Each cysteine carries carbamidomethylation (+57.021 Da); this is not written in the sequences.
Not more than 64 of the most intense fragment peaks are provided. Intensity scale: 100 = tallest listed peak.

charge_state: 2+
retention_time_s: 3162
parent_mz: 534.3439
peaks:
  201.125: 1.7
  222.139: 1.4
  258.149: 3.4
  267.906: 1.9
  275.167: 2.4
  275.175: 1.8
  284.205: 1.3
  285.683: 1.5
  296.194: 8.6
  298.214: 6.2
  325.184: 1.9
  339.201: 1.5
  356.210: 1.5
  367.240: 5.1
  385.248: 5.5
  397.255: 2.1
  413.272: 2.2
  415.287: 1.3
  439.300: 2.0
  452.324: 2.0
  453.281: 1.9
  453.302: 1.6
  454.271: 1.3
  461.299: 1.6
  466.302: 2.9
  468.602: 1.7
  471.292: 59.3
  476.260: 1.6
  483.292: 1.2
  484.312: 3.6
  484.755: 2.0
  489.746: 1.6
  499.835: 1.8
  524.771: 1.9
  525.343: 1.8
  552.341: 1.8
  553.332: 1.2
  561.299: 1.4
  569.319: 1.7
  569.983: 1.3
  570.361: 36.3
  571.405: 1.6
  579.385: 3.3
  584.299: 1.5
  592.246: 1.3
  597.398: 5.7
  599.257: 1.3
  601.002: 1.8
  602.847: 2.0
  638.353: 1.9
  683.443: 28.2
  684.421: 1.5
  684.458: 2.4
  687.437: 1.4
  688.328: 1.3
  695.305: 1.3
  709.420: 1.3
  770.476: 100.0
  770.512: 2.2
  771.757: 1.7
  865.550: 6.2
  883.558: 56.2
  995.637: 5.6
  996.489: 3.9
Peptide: ALLSLVPVQK
How sure: secure
PTMs: none
Molecular formula: C50H90N12O13
Mass error: -1.7 ppm
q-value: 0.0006
Neutral mass: 1066.673 Da
Fragment ions: 201.125 internal LS | 258.149 y2-NH3 | 275.175 y2 | 285.683 y5++ | 296.194 internal VPV | 298.214 b3 | 325.184 internal PVQ | 367.240 b4-H2O | 385.248 b4 | 453.281 y4-H2O | 454.271 y4-NH3 | 471.292 y4 | 525.343 prec-H2O++ | 553.332 y5-NH3 | 570.361 y5 | 579.385 b6-H2O | 597.398 b6 | 683.443 y6 | 770.476 y7 | 865.550 y8-H2O | 883.558 y8

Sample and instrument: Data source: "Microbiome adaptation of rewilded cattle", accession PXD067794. Source species: Bos taurus. The protease used was trypsin. Mass spectrometer: timsTOF Pro.